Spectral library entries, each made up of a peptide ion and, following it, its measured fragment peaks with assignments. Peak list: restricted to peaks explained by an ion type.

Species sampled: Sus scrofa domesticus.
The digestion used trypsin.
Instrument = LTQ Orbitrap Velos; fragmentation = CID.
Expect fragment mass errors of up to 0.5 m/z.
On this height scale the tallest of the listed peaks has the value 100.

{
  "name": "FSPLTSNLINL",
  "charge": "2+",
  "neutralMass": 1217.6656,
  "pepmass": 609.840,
  "data": {"207.17": [19, "a2"],"229.20": [22, "y2-NH3"],"246.19": [59, "y2"],"304.34": [32, "a3"],"341.41": [47, "y3-H2O"],"359.50": [59, "y3"],"417.44": [20, "a4"],"445.27": [48, "b4"],"455.52": [16, "y4-NH3"],"472.40": [34, "y4"],"528.41": [41, "b5-H2O"],"546.35": [88, "b5"],"615.50": [19, "b6-H2O"],"633.46": [37, "b6"],"673.61": [87, "y6"],"729.47": [19, "b7-H2O"],"747.54": [28, "b7"],"774.59": [83, "y7"],"860.62": [29, "b8"],"955.80": [17, "b9-H2O"],"973.56": [100, "b9"]}
}
Confidence: almost certain

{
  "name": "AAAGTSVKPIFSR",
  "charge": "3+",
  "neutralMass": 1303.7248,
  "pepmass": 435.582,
  "data": {"143.08": [10, "b2"],"214.15": [3, "b3"],"467.49": [6, "y8++"],"517.88": [4, "y9++"],"546.55": [21, "y10++"],"573.03": [22, "y11-H2O++"],"582.07": [100, "y11++"],"617.62": [12, "y12++"],"619.42": [5, "y5"]}
}
Confidence: almost certain

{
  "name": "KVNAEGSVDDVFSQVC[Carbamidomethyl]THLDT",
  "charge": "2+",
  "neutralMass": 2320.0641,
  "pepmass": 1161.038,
  "data": {"485.24": [24, "y4"],"746.45": [43, "y6"],"757.59": [22, "a8"],"845.56": [29, "y7"],"846.48": [19, "y7 M+1"],"900.48": [49, "b9"],"973.51": [35, "y8"],"987.55": [21, "b18++ or a10"],"1015.56": [38, "b10"],"1060.51": [63, "y9"],"1061.61": [41, "y9 M+1"],"1101.75": [100, "b20++"],"1114.52": [46, "b11"],"1115.68": [20, "b11 M+1"],"1207.70": [54, "y10"],"1261.72": [82, "b12"],"1306.61": [62, "y11"],"1307.64": [41, "y11 M+1"],"1421.57": [32, "y12"],"1536.72": [49, "y13"],"1537.86": [29, "y13 M+1"],"1575.83": [30, "b15"],"1779.94": [41, "y16"],"1980.06": [18, "y18"]}
}
Confidence: almost certain